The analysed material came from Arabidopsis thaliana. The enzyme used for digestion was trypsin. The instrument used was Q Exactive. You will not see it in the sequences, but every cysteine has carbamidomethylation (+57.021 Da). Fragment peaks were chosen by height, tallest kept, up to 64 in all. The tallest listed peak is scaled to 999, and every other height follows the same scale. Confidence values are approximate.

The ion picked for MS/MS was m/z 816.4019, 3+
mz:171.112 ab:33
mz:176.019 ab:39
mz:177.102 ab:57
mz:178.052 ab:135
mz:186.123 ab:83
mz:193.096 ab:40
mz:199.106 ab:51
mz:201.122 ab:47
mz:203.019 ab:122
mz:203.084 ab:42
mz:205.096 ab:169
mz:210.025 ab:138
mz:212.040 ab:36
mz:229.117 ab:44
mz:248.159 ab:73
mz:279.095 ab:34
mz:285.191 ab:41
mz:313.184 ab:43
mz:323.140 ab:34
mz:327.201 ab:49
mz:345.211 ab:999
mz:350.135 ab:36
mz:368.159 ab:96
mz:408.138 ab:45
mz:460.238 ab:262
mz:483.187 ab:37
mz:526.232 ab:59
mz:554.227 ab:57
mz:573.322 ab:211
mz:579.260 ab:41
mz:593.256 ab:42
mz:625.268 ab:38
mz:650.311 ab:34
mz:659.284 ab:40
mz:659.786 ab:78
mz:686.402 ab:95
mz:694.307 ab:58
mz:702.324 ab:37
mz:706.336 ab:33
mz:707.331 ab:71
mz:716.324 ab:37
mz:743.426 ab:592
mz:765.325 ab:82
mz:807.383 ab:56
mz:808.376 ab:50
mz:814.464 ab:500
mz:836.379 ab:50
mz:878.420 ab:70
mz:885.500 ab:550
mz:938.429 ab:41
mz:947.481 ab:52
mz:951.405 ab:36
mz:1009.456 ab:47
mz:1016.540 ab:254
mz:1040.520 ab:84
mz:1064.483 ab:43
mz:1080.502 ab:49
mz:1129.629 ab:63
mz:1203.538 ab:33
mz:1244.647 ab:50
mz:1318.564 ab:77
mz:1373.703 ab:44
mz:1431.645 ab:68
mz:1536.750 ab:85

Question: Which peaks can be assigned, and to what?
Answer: y2 at 248.159; y3 at 345.211; y4 at 460.238; y5 at 573.322; y6 at 686.402; y7 at 743.426; y8 at 814.464; y9 at 885.500; y10 at 1016.540; y11 at 1129.629; y12 at 1244.647; y13 at 1373.703; y14 at 1536.750; y18^2 at 947.481; y20^2 at 1040.520; b2 at 205.096; b3 at 368.159; b4 at 483.187; b5 at 554.227; b6 at 625.268; b11 at 1203.538; b12 at 1318.564; b12^2 at 659.786; b13 at 1431.645; b13^2 at 716.324; y3-H2O at 327.201; b8-H2O at 765.325; b11-H2O^2 at 593.256; b13-H2O^2 at 707.331; a2 at 177.102; int GI at 171.112; int GK at 186.123; int PT at 199.106; int DL-CO at 201.122; int MA at 203.084; int DL at 229.117; int YN(+0.98) at 279.095; int AAGI at 313.184; int YN(+0.98)A at 350.135; int YED at 408.138

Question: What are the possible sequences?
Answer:
  FGYN(+0.98)AATGKYEDLMAAGIIDPTK, probability 0.99